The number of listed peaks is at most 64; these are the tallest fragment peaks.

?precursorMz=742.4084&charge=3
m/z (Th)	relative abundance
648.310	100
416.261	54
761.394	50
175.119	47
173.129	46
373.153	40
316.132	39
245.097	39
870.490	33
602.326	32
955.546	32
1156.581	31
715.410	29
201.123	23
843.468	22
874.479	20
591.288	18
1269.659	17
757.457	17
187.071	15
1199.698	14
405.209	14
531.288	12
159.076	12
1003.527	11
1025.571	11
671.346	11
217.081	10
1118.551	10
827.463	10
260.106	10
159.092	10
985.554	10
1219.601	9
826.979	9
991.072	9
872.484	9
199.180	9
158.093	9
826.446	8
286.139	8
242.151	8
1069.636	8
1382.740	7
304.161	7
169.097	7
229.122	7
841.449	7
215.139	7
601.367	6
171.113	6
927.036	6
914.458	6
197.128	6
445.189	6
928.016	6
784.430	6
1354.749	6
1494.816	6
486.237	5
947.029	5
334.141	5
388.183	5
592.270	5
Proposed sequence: [Acetyl]-AMAGISANRLELLQIADAVAR
How sure: 0.99
Modified residues: acetylation on the N-terminus
Precursor error: +1.6 ppm
Share of listed intensity explained: 53%
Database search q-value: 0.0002
Order not fixed by the main ion series: A1-M2, A7-R9, L10-E11, A18-A20
Ion assignments: 158.093 is y1-NH3, 159.076 is int. SA, 171.113 is int. GI, 175.119 is y1, 187.071 is int. AD, 242.151 is int. LQ, 245.097 is b2, 260.106 is int. MAG, 286.139 is int. DAV, 316.132 is b3, 373.153 is b4, 416.261 is y4, 486.237 is b5, 531.288 is y5, 602.326 is y6, 715.410 is y7, 826.446 is y8-NH3, 826.979 is y15 2+, 843.468 is y8, 870.490 is y16 2+, 914.458 is b9, 927.036 is y17 2+, 947.029 is y18-NH3 2+, 955.546 is y18 2+, 991.072 is y19 2+, 1069.636 is y10, 1156.581 is b11, 1269.659 is b12, 1354.749 is a13, 1382.740 is b13
Probably co-isolated: TVEDFADC[Carbamidomethyl]ATDELIGWTER, charge 3, m/z 743.33; its peaks: 201.123 is b2, 304.161 is y2, 405.209 is y3, 591.288 is y4, 648.310 is y5, 761.394 is y6, 874.479 is y7, 1003.527 is y8, 1118.551 is y9, 1219.601 is y10

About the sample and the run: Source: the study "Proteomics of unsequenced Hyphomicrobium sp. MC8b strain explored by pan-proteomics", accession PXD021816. Sample: Hyphomicrobium sp. MC8b. Sample conditions: strain: MC8b; material: cells; medium: mineral minimal medium; time: exponential phase; genome: PRJEB40967. The protease used was trypsin. Acquired on Q Exactive HF.